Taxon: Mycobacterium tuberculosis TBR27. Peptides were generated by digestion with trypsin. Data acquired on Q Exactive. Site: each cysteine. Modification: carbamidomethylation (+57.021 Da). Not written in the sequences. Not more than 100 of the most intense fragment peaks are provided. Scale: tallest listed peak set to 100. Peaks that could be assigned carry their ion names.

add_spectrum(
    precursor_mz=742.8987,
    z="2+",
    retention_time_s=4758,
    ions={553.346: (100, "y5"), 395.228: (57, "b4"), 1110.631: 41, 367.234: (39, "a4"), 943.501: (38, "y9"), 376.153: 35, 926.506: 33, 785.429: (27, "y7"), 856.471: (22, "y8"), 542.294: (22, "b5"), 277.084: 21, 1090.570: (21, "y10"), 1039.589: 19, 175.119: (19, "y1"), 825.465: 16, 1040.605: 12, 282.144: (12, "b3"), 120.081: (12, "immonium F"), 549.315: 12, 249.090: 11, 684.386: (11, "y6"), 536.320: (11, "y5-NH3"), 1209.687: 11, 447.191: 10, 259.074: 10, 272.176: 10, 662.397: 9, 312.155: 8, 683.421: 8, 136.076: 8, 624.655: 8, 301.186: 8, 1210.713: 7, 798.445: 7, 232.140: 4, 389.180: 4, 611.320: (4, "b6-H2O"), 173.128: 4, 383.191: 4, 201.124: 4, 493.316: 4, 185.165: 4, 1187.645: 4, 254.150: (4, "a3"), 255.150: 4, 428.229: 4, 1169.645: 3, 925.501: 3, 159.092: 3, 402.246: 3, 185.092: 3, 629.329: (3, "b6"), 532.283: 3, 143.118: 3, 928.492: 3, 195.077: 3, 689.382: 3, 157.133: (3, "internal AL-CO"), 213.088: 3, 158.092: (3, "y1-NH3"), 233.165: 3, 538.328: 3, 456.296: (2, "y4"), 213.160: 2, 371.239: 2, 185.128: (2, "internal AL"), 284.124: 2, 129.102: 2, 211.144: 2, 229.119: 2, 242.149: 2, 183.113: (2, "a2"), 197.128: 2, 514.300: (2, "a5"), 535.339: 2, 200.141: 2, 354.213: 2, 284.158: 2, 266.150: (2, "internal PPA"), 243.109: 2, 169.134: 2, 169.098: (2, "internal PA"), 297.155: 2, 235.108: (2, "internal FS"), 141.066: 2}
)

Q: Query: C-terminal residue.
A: Arginine, R.

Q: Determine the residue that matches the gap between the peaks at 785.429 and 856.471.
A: Observed 71.042, residue mass 71.037, matched to alanine (A).

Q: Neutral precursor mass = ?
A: By the relation M = (m/z − 1.00728) × 2, M is 1483.783 Da.

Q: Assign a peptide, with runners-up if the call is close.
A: [Gln->pyro-Glu]-QVALFSATMPPAIR
Confidence in the match: 99%

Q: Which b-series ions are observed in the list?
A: b3, b4, b5 and b6.

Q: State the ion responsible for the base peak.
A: Identity of m/z 553.346: y5 - the last 5 residues (PPAIR), charge 1+.

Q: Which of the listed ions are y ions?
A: y1, y4, y5, y6, y7, y8, y9 and y10.

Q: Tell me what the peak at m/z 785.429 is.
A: That's y7 at m/z 785.429, in other words the last 7 residues (TMPPAIR), charge 1+.